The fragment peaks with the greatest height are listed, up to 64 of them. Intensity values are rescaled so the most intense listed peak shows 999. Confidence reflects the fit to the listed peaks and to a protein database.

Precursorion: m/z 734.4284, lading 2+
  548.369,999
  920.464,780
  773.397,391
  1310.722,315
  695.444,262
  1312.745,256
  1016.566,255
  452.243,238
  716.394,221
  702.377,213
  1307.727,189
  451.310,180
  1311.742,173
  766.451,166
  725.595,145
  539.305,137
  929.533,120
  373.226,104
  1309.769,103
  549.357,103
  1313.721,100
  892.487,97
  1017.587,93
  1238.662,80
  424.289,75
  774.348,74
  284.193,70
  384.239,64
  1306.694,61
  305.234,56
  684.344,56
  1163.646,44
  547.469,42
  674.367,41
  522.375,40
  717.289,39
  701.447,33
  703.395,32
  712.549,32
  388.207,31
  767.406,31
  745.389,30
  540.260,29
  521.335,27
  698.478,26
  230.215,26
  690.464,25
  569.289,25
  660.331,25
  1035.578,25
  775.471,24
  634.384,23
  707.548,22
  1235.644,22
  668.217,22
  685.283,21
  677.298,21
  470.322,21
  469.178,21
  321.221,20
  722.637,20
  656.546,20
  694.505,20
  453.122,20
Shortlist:
* [TMTpro]-FSYAFPK[TMTpro]	99%
PTMs: a TMTpro tag on the N-terminus and a TMTpro tag on K7
Mass error: +0.2 ppm
Measured neutral mass: 1466.842 Da
Assignments: 424.29 [a1] | 451.31 [y1] | 539.31 [b2] | 548.37 [y2] | 674.37 [a3] | 684.34 [b3-H2O] | 695.44 [y3] | 702.38 [b3] | 766.45 [y4] | 773.40 [b4] | 892.49 [a5] | 920.46 [b5] | 929.53 [y5] | 1016.57 [y6]

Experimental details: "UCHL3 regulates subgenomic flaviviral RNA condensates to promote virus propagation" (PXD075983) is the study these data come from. The analysed material came from Homo sapiens. Recorded for this sample: strain: HEK293; material: streptavidin pulldown of cell lysate; extract: biotinylated proteins (BASU proximity labelling, streptavidin enrichment); mixed conditions: ZIKV sfRNA-BoxB or control RNA motif, Zika virus or mock infection. Proteolysis: trypsin. Acquired on Q Exactive HF with CID.